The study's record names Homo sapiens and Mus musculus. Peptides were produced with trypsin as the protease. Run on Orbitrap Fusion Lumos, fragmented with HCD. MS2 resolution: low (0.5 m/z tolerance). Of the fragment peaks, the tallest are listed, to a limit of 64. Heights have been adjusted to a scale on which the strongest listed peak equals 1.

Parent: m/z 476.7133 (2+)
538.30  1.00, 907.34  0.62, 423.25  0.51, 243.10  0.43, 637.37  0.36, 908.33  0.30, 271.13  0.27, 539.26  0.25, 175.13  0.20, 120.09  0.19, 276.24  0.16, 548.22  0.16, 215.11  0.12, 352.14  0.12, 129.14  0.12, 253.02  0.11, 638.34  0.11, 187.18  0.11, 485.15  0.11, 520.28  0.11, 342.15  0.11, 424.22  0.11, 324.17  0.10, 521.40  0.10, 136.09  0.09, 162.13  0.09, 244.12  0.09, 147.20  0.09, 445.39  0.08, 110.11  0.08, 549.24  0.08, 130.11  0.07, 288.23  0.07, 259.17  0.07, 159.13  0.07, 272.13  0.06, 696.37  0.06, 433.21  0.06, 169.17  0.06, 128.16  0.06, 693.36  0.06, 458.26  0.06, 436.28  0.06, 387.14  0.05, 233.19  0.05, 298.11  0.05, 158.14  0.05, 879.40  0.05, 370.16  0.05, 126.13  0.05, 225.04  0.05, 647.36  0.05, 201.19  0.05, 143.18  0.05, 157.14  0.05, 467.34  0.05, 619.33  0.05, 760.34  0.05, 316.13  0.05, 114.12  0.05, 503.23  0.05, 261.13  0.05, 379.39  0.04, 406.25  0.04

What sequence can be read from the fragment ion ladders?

The uncharged mass of the precursor at m/z 476.7133 (2+) is 951.412 Da.

We read the y series from the C-terminus, starting from water plus a proton (19.018):
y1 175.13: +156.11 = R
y2 276.24: +101.11 = T
y3 423.25: +147.01 = F
y4 538.30: +115.05 = D
y5 637.37: +99.07 = V
Final y -> MH+: 315.05 = a gap, perhaps C(+125.05) + S, or E + W

These singly charged ions give only part of the sequence: <gap 315.05>VDFTR.

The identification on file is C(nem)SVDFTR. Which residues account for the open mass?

315.05 = C(nem)S (calculated 315.089)
The whole peptide comes to 951.412 Da, against 951.412 measured.

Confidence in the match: confident, 98%
Fragment matches: F immonium 120.09; y1-H2O 157.14; y1-NH3 158.14; y1 175.13; a1 201.19; y2-NH3 259.17; y2 276.24; a2 288.23; b2-H2O 298.11; b2 316.13; a3 387.14; y3-NH3 406.25; y3 423.25; y3 13C 424.22; y4-H2O 520.28; y4 538.30; y4 13C 539.26; y5-H2O 619.33; y5 637.37; y5 13C 638.34; b6-H2O 760.34